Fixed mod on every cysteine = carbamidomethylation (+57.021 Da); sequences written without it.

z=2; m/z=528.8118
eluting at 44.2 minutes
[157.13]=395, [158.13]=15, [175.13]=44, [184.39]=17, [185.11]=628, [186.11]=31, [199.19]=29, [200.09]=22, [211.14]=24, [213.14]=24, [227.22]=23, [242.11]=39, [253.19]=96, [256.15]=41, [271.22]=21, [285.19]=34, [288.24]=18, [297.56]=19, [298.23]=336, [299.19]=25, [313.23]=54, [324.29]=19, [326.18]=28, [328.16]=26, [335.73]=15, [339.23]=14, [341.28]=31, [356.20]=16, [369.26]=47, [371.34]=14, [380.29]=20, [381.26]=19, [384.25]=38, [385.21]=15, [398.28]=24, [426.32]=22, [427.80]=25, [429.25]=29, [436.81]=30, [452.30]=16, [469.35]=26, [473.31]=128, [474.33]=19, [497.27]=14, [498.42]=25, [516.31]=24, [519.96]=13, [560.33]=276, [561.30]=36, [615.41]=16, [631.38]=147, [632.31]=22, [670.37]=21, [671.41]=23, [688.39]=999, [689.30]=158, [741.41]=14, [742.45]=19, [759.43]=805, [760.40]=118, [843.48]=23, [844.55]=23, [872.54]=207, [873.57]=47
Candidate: ALLAGASGQLR
Match confidence: confident
Other candidates: none found
PTMs: none; Formula: C45H81N15O14; Calculated monoisotopic mass: 1055.6087 Da; Bonds covered: 8 of 10; Precursor neutral mass: 1055.609 Da
Fragment matches: 175.13 y1+, 288.24 y2+, 473.31 y4+, 560.33 y5+, 631.38 y6+, 688.39 y7+, 759.43 y8+, 872.54 y9+, 436.81 y9++, 185.11 b2+, 298.23 b3+, 369.26 b4+, 426.32 b5+, 271.22 y2-NH3+, 670.37 y7-H2O+, 671.41 y7-NH3+, 341.28 a4+, 469.35 a6+, 157.13 a2+ or y1-H2O+, 474.33 y4+ iso1, 561.30 y5+ iso1, 632.31 y6+ iso1, 689.30 y7+ iso1, 760.40 y8+ iso1, 873.57 y9+ iso1

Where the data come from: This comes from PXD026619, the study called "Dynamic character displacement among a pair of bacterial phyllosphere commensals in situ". The study's record names Rhizobium sp. Leaf68 and Sphingomonas sp. Leaf257. Cleaved with trypsin. Mass spectrometer: Orbitrap Fusion. Fragmentation method: HCD. The fragment scans are low resolution (about ±0.5 m/z).